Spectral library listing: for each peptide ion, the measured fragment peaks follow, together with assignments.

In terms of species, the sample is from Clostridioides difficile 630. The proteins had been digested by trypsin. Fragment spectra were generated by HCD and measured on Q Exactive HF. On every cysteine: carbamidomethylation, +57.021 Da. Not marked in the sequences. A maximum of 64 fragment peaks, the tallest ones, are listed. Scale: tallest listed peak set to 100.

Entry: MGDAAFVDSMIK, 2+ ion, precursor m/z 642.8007
104.05 100 Imm-M
120.08 42 Imm-F
129.10 41 y1-H2O+
130.09 25 y1-NH3+
136.08 32
141.10 10
143.12 11
147.11 37 y1+
157.10 6
159.08 10 internal DA-CO
159.09 10
161.07 6 a2+
186.12 11
187.07 12 internal DA
187.11 56 internal VD-CO
189.07 37 b2+
201.12 6
203.12 13
204.13 13
215.10 22 internal VD
228.13 11
231.12 10
244.09 32 internal GDA
258.11 6 internal DAA
260.20 36 y2+
271.14 40
290.15 5 internal AAF
302.14 6 internal VDS
304.10 95 b3+
305.99 8
315.13 23 internal GDAA
316.10 6 internal DSM-H2O
330.11 18
334.11 10 internal DSM
341.22 5
344.15 11
347.14 12 a4+
353.15 5
356.23 11
360.16 6
375.14 19 b4+
383.17 15
384.22 26
391.24 13 y3+
400.25 15
405.18 6 internal DAAF
446.17 6 b5+
449.21 6 internal FVDS
462.20 11
478.19 5
478.27 46 y4+
502.24 5
504.24 6
562.23 5
580.25 5
593.30 36 y5+
600.41 25
692.36 57 y6+
725.42 16
839.43 84 y7+
910.47 56 y8+
981.51 30 y9+
1096.53 18 y10+
1153.56 42 y11+
ID confidence: 0.99

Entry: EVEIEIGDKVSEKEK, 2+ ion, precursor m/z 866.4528
102.06 6 a1+
104.05 2
129.10 7 y1-H2O+
136.08 3
171.11 2 internal IG
183.11 6
197.13 2
199.11 7
201.12 14 a2+
210.07 10
211.11 9 b2-H2O+
215.14 2 internal EI-CO
229.12 9 b2+
230.08 2
240.13 2
243.13 8 internal EI
247.11 5
258.14 5 y2-H2O+
273.12 3
276.15 3 y2+
305.98 2
340.15 9 b3-H2O+
356.16 2
357.14 2
358.16 23 b3+
370.17 3
372.18 2 internal EIE
374.17 8
378.15 3
403.74 2
404.25 3 y3+
425.24 2
443.25 2
453.21 8
454.19 12
471.22 100
582.28 3 b5-H2O+
585.24 2
600.29 8 b5+
602.26 19
620.33 8 y5+
631.34 3 y11++
687.88 9 y12++
688.37 2
719.40 3 y6+
743.40 3 y13-H2O++
744.38 2
752.40 8 y13++
793.40 2 b14++
847.49 9 y7+
848.44 2
855.43 2
857.45 25 precursor-H2O++
962.52 2 y8+
968.50 2
986.52 2
1019.54 29 y9+
1112.57 2 b10+
1132.62 20 y10+
1228.63 2
1244.66 2 y11-NH3+
1261.67 21 y11+
1374.72 5
1503.78 2 y13+
ID confidence: 0.99